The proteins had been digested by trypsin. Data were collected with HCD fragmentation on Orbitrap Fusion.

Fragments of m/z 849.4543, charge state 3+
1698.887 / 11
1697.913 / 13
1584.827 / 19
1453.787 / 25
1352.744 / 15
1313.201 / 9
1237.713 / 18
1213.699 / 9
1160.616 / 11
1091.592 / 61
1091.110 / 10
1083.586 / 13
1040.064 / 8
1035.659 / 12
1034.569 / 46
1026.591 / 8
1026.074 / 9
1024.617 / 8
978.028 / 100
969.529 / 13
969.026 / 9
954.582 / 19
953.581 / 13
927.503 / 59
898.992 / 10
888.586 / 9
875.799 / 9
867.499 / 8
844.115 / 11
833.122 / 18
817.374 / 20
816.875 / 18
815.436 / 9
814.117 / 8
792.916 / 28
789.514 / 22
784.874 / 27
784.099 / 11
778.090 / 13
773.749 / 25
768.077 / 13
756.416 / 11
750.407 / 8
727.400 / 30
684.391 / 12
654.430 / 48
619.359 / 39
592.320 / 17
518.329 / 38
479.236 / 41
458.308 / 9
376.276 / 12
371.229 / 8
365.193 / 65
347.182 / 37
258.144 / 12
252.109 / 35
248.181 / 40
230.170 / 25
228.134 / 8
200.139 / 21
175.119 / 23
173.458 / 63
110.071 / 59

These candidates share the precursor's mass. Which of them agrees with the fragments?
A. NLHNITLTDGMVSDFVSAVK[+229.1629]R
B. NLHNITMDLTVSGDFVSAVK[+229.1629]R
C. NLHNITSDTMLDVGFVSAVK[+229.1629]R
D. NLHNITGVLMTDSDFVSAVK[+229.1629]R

D (NLHNITGVLMTDSDFVSAVK[+229.1629]R).

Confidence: 99%
Ion assignments: Imm-H = 110.07; y1 = 175.12; a2 = 200.14; b2 = 228.13; whole tag = 230.17; int HN = 252.11; int TGV = 258.14; b3 = 365.19; int ITGV = 371.23; b4 = 479.24; y7²⁺ = 518.33; b5 = 592.32; y9²⁺ = 619.36; y11²⁺ = 727.40; y19³⁺ = 773.75; y5 = 789.51; y12²⁺ = 792.92; y6 = 888.59; y14²⁺ = 898.99; y15²⁺ = 927.50; y16-H2O²⁺ = 969.03; y16-H2O²⁺ 13C = 969.53; y16²⁺ = 978.03; y17²⁺ = 1034.57; y7 = 1035.66; y18²⁺ = 1091.59; y9 = 1237.71; y10 = 1352.74; y11 = 1453.79; y12 = 1584.83; y13 = 1697.91